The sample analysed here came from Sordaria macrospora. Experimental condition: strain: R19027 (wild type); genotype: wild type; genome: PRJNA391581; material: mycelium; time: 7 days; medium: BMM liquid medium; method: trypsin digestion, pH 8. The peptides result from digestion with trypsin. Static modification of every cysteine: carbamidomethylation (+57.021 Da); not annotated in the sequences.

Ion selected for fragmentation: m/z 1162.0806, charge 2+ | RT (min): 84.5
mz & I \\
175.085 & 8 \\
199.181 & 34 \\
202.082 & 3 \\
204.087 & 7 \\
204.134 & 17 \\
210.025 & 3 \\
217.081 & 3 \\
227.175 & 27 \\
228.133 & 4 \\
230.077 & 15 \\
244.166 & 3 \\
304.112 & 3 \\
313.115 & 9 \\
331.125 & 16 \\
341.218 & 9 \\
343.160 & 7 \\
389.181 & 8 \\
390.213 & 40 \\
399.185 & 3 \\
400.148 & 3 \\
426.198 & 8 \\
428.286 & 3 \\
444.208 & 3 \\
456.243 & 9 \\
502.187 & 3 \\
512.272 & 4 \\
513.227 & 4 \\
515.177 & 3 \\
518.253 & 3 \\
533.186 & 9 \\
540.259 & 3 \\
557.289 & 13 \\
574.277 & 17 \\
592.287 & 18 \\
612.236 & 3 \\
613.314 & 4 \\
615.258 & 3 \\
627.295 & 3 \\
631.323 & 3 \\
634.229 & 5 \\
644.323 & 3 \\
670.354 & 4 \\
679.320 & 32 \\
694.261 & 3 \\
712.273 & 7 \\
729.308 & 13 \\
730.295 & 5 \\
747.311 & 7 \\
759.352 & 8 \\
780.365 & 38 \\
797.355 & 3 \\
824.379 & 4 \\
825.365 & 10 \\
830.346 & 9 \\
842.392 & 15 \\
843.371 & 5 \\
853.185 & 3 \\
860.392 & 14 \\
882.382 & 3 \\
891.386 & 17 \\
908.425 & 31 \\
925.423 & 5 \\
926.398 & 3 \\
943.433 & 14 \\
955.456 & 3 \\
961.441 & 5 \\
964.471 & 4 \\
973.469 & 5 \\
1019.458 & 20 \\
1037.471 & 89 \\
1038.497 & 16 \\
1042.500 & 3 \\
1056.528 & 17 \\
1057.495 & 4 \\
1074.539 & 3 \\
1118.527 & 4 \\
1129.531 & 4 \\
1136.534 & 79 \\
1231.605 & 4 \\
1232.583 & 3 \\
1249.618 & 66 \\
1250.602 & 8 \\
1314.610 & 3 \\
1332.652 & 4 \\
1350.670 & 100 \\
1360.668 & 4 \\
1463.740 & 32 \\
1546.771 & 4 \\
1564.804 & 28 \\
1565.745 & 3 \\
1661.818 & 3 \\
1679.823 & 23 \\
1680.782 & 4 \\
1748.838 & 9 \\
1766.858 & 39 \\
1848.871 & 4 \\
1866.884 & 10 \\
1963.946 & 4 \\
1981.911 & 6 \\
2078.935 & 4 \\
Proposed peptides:
#1 LINDTSDTLTLVEQTSW[Oxidation]WGK (strong, 85%)
#2 something unlisted (very weak, 15%)
Molecular formula: C103H159N25O36
Theoretical neutral mass: 2322.1380 Da
Intensity explained: 76%
Bond coverage: 17 of 19
Protein match: Fruit body lectin homologue (tap1, Q50IV4)
Location: 9-28
Organism: Sordaria macrospora
Order not shown by the fragments: G19-K20
Identified fragments: 1350.67 (y11), 1037.47 (y8), 1136.53 (y9), 1249.62 (y10), 390.21 (y3), 1766.86 (y15), 780.37 (y6), 199.18 (a2), 679.32 (y5), 1463.74 (y12), 908.43 (y7), 1564.80 (y13), 227.18 (b2), 1679.82 (y14), 1019.46 (y8-H2O), 592.29 (y4), 574.28 (y4-H2O), 1056.53 (b10-H2O), 204.13 (y2), 331.13 (internal NDT), 230.08 (internal ND), 842.39 (b8-H2O), 860.39 (b8), 557.29 (b5), 341.22 (b3), 313.12 (internal NDT-H2O), 456.24 (b4), 1748.84 (y15-H2O), 759.35 (b7), 343.16 (internal IND), 843.37 (b8-NH3), 1546.77 (y13-H2O), 228.13 (internal IN), 1332.65 (y11-H2O), 1057.50 (b10-NH3), 1118.53 (y9-H2O), 1231.61 (y10-H2O), 1074.54 (b10), 444.21 (internal INDT), 1232.58 (y10-NH3), 1661.82 (y14-H2O), 202.08 (internal ND-CO), 627.30 (b6-NH3), 644.32 (b6), 217.08 (internal DT), 304.11 (internal DTS)